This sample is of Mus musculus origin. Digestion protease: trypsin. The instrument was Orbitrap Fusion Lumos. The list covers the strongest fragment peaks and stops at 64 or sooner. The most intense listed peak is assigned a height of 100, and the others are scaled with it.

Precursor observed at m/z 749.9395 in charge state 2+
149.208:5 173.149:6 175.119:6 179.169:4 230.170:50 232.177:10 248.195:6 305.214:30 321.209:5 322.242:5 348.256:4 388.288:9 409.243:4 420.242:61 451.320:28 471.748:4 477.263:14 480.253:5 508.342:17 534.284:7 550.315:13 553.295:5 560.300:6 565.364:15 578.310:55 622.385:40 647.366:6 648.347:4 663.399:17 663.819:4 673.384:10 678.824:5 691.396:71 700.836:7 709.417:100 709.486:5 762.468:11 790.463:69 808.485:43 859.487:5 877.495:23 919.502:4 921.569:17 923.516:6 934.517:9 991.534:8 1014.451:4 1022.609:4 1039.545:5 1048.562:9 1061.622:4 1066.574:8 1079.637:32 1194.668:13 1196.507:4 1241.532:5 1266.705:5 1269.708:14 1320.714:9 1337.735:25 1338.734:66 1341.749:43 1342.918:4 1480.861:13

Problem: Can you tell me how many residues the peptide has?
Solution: Residues: 10.

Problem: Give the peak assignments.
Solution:
451.320,y1
508.342,y2
565.364,y3
622.385,y4
709.417,y5
808.485,y6
921.569,y7
1022.609,y8
1079.637,y9
420.242,b1
477.263,b2
578.310,b3
691.396,b4
790.463,b5
877.495,b6
934.517,b7
991.534,b8
1048.562,b9
1061.622,y9-H2O
560.300,b3-H2O
673.384,b4-H2O
859.487,b6-H2O
550.315,a3
663.399,a4
762.468,a5
305.214,whole tag

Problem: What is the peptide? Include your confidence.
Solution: (+304.21)-DGTLVSGGGK(+304.21)
Confidence in the match: 99%